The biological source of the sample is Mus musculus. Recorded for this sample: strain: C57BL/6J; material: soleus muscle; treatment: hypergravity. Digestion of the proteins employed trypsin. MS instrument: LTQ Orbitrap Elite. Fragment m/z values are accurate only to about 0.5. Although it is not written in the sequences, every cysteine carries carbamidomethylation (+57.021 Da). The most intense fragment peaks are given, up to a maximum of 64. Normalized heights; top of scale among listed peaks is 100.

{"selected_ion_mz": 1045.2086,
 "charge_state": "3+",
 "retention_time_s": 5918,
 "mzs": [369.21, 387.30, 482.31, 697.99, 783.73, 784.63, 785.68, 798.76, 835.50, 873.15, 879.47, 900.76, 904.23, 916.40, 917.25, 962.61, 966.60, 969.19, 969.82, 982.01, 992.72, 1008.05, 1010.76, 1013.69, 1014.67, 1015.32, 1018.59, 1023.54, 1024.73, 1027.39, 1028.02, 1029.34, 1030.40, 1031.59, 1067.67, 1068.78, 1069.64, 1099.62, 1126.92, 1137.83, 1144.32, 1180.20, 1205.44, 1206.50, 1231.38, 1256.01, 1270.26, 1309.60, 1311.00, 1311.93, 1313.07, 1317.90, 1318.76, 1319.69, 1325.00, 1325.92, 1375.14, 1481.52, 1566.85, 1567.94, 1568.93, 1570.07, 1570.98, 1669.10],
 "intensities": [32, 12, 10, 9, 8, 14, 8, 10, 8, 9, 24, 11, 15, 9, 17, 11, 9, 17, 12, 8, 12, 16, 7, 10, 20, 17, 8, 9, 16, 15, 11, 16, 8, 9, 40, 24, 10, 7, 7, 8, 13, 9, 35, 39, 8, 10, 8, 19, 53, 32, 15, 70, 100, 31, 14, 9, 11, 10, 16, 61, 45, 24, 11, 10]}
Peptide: (ac)-ADASIPKPGEEKEATPCPSILQLEELLR [0.90]
Modified residues: acetylation on the N-terminus; Elemental formula: C136H225N35O47S; Calculated mass: 3132.6013 Da; Precursor mass error: +0.9 ppm; Share of listed intensity explained: 39%; Bonds covered: 12 of 27; From protein: Dual specificity protein phosphatase 13A (Dusp13a, Q6B8I0); Position in protein: 2-29; Taxon: Mus musculus; Order not shown by the fragments: A1-S4, P6-K7, P8-G9, K12-E13, P16-C17, P18-S19, Q22-R28
Interpreted peaks: b4-H2O = 369.21, b4 = 387.30, b5-H2O = 482.31, b13++ = 697.99, b15++ = 783.73, b9 = 879.47, y7 = 900.76, y8 = 1013.69, y9 = 1126.92, b11 = 1137.83, y21++ = 1205.44, y11 = 1311.00, y11 iso1 = 1311.93, y23++ = 1317.90, b15 = 1566.85, y13 = 1567.94, y13 iso1 = 1568.93, y14 = 1669.10